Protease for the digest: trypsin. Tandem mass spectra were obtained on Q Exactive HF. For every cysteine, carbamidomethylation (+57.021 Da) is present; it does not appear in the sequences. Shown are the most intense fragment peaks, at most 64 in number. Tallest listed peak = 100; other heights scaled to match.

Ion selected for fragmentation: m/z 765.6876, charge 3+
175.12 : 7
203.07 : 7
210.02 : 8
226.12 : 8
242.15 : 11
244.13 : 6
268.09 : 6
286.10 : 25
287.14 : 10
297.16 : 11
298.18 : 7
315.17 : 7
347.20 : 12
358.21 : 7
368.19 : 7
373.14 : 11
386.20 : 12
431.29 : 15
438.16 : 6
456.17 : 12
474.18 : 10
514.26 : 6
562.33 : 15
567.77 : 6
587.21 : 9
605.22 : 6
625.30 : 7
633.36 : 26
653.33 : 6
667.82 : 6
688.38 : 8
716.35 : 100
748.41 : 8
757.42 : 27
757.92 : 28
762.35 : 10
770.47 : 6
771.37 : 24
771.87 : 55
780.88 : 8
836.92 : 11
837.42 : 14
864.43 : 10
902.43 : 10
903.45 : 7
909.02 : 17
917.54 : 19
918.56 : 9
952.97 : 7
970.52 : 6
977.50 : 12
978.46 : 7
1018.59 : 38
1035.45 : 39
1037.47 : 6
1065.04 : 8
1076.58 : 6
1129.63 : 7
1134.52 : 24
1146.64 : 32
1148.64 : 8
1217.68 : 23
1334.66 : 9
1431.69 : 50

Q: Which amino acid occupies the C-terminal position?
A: Arginine, R.

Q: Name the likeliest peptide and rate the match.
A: DSTSTMLQPSIVGSEHYDTAR
ID confidence: 0.99

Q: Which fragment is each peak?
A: 175.12 [y1], 347.20 [y3], 625.30 [y5], 762.35 [y6], 1035.45 [y9], 1134.52 [y10], 567.77 [y10^2], 1334.66 [y12], 667.82 [y12^2], 1431.69 [y13], 716.35 [y13^2], 836.92 [y15^2], 902.43 [y16^2], 952.97 [y17^2], 203.07 [b2], 771.37 [y14-H2O^2], 771.87 [y14-NH3^2], 286.10 [b3-H2O], 373.14 [b4-H2O], 474.18 [b5-H2O], 605.22 [b6-H2O], 226.12 [QP internal], 242.15 [LQ internal], 244.13 [VGS internal], 298.18 [PSI internal], 837.42 [y15^2 isotope]